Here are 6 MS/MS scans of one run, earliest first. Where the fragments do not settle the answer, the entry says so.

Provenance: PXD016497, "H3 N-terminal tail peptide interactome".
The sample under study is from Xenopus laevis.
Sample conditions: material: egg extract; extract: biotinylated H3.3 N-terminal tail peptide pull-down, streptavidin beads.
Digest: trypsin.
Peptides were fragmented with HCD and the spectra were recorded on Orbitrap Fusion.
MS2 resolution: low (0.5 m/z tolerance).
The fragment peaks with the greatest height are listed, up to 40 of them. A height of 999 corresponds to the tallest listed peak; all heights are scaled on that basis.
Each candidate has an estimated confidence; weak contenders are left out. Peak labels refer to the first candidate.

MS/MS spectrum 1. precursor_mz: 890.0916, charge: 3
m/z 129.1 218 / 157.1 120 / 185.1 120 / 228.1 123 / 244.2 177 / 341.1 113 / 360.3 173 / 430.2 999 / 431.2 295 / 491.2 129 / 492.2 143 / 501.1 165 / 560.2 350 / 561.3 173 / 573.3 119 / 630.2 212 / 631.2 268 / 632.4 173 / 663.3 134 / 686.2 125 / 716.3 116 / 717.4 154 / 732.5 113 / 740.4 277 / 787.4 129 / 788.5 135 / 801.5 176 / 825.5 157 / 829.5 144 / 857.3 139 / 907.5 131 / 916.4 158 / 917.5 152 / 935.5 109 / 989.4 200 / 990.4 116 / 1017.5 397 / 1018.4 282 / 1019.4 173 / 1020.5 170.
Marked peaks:
- 430.2: y4
- 907.5: y8
- 825.5: y15 2+
- 244.2: b2 +SR
- 716.3: b6
- 829.5: b7 +L
- 916.4: b8 +S
- 1017.5: b9 +T
- 129.1: y1-H2O
- 630.2: y6 or b12 2+
- 431.2: y4 M+1
- 1018.4: b9 M+1
Likeliest peptide: SRGDWNLSTPGSMQEINYTVPADK with an M+2 precursor
Assignment confidence: 90%
Precursor neutral mass: 2667.253 Da (M+2 peak)

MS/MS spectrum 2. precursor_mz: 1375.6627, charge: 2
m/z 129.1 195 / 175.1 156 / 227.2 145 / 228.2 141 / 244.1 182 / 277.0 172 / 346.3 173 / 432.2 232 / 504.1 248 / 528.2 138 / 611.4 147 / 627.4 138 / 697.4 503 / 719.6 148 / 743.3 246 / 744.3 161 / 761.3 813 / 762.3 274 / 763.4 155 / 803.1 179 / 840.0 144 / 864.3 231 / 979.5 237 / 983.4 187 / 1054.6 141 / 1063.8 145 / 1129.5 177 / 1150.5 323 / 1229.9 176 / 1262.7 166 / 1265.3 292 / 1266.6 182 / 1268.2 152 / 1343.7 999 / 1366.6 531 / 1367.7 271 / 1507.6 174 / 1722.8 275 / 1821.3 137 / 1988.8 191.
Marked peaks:
- 175.1: y1 +R
- 432.2: y3 +AW
- 864.3: y7
- 1150.5: y10 +ATN
- 1265.3: y11 +D
- 1507.6: y13 +EI
- 1988.8: y18
- 504.1: b4
- 761.3: b6 +KE
- 1129.5: b10
- 743.3: b6-H2O
- 762.3: b6 M+1
Likeliest peptide: NIM[Oxidation]EKEPAVTIEIDATNPGYDAWR with an M+1 precursor
Assignment confidence: 90%
Precursor neutral mass: 2749.311 Da (M+1 peak)

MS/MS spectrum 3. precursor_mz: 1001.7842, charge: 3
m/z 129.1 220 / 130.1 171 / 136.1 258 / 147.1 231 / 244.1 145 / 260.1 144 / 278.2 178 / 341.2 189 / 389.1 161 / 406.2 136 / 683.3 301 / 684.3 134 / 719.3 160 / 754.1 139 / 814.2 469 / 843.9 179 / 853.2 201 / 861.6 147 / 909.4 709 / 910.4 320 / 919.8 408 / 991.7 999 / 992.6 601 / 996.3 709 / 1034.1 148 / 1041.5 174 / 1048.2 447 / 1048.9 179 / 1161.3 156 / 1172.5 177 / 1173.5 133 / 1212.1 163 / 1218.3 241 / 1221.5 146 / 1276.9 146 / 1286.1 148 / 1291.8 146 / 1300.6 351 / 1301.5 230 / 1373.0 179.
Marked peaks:
- 147.1: y1 +K
- 1161.3: y19 2+
- 683.3: b6
- 1041.5: b9 +LMN
- 1172.5: b10 +M
- 1300.6: b11 +Q
- 719.3: b12 2+ +H
- 1048.9: b18 2+
- 1291.8: b22 2+
- 861.6: b22 3+
- 129.1: y1-H2O
- 909.4: b8-H2O
- 843.9: y14-NH3 2+ or y14-H2O 2+
- 136.1: Imm-Y
- 684.3: b6 M+1
- 910.4: b8-H2O M+1
- 1173.5: b10 M+1
- 1301.5: b11 M+1
Likeliest peptide: NARPEDLMNMQHCNLLCLPE[Dehydrated]NYQM[Oxidation]K
Assignment confidence: 30%
Precursor neutral mass: 3002.331 Da

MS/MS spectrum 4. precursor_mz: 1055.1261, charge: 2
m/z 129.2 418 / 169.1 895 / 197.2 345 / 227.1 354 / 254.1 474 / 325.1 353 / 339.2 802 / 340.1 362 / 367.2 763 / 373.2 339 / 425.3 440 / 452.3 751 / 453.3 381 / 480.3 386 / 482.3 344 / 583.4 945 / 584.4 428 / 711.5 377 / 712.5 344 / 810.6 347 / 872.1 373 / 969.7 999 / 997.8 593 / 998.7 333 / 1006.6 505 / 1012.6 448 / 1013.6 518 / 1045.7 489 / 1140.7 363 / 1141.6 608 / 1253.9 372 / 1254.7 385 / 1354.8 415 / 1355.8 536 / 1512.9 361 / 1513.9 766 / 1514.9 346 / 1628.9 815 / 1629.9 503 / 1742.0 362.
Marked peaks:
- 373.2: y3 +LLK
- 583.4: y5 +PI
- 711.5: y6 +K
- 810.6: y7 +V
- 1012.6: y9 +SD
- 1140.7: y10 +Q
- 1253.9: y11 +L
- 1354.8: y12 +T
- 1512.9: y14 +GT
- 997.8: y19 2+
- 367.2: b4
- 480.3: b5 +L
- 339.2: a4
- 452.3: a5
- 584.4: y5 M+1
Likeliest peptide: IGPVLDGTTLQSDVKPILLK with an M+2 precursor
Assignment confidence: 95%
Precursor neutral mass: 2108.238 Da (M+2 peak)

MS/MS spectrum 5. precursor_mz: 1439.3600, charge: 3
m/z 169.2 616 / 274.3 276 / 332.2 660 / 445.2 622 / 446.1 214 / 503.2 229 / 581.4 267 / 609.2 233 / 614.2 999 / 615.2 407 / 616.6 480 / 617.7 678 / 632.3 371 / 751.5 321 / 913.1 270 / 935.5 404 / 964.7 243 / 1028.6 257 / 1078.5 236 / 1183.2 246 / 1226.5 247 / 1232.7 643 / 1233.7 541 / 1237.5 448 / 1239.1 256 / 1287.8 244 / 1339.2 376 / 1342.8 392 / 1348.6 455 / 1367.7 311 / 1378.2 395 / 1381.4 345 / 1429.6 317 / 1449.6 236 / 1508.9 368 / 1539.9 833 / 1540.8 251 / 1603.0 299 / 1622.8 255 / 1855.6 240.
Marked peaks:
- 274.3: y2 +VR
- 614.2: y5 +PNE
- 751.5: y6 +H
- 935.5: y8 +LA
- 1232.7: y11 +PSI
- 445.2: b4
- 446.1: b4 M+1
- 615.2: y5 M+1
- 1233.7: y11 M+1
Likeliest peptide: IYPAYPQGSVYPQGSWVEETSANQSEVDPSILAHPNEVR with an M+1 precursor
Assignment confidence: 60%
Precursor neutral mass: 4315.058 Da (M+1 peak)

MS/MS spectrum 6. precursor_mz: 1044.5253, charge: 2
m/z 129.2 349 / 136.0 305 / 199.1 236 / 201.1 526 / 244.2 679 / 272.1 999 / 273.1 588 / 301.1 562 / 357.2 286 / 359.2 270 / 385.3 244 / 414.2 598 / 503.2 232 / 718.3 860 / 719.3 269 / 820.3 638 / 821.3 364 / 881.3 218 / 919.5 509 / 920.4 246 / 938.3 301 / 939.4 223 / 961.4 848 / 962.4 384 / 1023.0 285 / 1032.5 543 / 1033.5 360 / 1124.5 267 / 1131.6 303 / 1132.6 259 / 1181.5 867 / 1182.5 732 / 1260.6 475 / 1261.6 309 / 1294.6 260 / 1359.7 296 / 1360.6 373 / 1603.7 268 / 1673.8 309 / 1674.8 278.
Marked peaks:
- 503.2: y4
- 820.3: y7 +STE
- 919.5: y8 +V
- 1032.5: y9 +L
- 1131.6: y10 +V
- 1260.6: y11 +E
- 1359.7: y12 +V
- 1673.8: y15 +ANE
- 301.1: b2 +NW
- 414.2: b3 +L
- 357.2: y3-NH3
- 938.3: b8-H2O
- 821.3: y7 M+1
- 920.4: y8 M+1
- 1033.5: y9 M+1
- 1132.6: y10 M+1
- 1261.6: y11 M+1
- 1674.8: y15 M+1
Likeliest peptide: NWLANEVEVLVSTEEAQR with an M+1 precursor
Assignment confidence: 98%
Precursor neutral mass: 2087.036 Da (M+1 peak)